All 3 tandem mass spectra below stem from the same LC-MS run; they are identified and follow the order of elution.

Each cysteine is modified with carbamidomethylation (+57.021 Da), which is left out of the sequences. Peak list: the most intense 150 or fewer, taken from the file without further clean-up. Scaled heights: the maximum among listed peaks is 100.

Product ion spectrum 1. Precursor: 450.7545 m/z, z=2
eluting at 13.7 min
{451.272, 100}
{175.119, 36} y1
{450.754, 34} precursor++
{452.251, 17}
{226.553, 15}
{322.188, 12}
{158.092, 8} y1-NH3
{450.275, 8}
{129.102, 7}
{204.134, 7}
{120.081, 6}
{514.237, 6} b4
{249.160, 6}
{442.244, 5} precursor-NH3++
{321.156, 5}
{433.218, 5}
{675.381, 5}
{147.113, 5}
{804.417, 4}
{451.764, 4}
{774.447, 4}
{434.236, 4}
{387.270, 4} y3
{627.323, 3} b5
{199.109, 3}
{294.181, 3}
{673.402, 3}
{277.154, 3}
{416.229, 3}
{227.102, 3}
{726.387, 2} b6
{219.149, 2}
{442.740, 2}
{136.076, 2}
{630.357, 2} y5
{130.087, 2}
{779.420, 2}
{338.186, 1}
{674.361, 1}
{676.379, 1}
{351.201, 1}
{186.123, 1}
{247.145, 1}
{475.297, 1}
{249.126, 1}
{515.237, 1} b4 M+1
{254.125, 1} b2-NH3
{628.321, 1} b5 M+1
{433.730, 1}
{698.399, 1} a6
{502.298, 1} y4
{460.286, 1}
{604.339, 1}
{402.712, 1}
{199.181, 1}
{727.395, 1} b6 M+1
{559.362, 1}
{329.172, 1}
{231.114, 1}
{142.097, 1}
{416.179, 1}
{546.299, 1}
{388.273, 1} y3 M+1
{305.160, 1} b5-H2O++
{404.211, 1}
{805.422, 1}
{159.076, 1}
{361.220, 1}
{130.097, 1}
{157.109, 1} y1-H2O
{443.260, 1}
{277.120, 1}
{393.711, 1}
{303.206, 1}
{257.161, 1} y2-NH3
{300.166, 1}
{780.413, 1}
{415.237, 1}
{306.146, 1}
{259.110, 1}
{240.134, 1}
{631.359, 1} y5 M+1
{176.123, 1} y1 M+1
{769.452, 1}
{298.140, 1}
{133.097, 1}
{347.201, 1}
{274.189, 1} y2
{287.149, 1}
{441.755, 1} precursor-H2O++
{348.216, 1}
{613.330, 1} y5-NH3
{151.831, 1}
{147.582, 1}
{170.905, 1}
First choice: NRQDIVR (secure)
Mods: none
Calculated monoisotopic mass: 899.4937 Da
Precursor mass error: +0.8 ppm
Observed mass: 899.494 Da
Residues whose order the peaks leave open: N1-R2

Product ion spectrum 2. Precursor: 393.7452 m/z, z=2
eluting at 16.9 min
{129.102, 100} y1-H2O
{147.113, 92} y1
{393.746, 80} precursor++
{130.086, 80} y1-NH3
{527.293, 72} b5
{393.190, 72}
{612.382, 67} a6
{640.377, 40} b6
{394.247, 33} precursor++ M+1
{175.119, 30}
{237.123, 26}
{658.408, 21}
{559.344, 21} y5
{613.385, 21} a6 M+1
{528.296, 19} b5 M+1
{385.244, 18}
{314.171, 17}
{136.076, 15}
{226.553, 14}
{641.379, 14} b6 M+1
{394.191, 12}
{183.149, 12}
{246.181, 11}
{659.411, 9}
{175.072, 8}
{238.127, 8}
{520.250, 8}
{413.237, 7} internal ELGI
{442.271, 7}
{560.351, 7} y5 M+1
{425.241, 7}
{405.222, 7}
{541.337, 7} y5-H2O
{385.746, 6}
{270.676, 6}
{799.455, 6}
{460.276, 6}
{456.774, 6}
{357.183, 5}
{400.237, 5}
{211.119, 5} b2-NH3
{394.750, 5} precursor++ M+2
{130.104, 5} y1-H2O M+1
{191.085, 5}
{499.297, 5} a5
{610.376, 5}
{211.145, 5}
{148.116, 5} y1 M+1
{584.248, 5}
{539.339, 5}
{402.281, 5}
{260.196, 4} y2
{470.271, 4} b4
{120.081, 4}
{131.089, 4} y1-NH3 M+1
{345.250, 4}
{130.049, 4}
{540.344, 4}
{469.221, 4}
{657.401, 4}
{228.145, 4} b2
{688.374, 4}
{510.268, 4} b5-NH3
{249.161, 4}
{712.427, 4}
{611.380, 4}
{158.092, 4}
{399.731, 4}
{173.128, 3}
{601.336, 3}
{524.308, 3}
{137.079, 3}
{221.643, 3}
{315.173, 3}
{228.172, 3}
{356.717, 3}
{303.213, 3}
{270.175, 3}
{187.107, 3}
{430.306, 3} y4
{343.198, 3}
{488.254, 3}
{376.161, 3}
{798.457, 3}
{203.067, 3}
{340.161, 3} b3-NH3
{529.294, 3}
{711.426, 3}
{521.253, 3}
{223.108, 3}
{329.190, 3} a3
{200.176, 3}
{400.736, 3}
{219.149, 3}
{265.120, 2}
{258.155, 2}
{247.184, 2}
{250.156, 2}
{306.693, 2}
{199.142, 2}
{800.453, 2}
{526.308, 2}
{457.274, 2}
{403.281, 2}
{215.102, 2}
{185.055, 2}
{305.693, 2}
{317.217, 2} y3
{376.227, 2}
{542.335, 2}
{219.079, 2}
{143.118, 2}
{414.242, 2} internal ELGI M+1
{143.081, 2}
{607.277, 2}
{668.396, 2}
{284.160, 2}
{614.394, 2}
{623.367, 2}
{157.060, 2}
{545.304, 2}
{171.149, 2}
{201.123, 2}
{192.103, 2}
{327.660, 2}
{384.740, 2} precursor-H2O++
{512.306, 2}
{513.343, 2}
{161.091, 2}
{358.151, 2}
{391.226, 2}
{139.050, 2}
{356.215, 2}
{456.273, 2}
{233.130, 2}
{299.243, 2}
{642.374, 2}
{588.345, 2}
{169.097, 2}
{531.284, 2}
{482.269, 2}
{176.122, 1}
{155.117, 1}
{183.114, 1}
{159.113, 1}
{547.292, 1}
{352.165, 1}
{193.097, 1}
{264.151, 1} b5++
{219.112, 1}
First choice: ARELGIK (probable); alternatively ARELGLK (outside chance)
Mods: none
Calculated monoisotopic mass: 785.4759 Da
Precursor mass error: -0.1 ppm
Observed mass: 785.476 Da
Residues whose order the peaks leave open: A1-R2
Probably mixed in: TYLSTAHVKR/3 at m/z 392.56, with y1 = 175.119, b2 = 265.120, y2 = 303.213, y3 = 402.281, y4 = 539.339, y5 = 610.376, y6 = 711.426, y7 = 798.457

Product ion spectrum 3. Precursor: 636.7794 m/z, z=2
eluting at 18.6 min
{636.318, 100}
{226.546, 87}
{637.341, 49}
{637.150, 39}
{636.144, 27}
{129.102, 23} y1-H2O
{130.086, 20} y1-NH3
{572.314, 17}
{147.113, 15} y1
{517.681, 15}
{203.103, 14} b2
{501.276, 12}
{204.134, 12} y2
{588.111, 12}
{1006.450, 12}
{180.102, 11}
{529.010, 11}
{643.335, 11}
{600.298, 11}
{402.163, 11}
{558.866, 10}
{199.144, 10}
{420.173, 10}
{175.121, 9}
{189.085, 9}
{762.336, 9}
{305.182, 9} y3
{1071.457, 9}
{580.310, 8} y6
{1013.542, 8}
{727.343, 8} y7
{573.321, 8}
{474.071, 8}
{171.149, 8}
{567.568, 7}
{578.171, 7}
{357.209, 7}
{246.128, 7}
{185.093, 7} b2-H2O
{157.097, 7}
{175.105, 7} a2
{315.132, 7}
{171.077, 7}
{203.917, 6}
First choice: TTNDNM[+15.9949]GAFTGK (secure)
Mods: oxidation on M6
Calculated monoisotopic mass: 1271.5452 Da
Precursor mass error: -0.8 ppm
Observed mass: 1271.544 Da
Residues whose order the peaks leave open: N3-N5, G7-F9

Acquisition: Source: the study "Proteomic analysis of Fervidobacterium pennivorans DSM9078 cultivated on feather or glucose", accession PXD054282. The sample was taken from Fervidobacterium pennivorans DSM 9078. Conditions of this sample: strain: DSM 9078; genome: CP003260. Proteins were subjected to digestion with trypsin. The measurements were made on Orbitrap Exploris 480.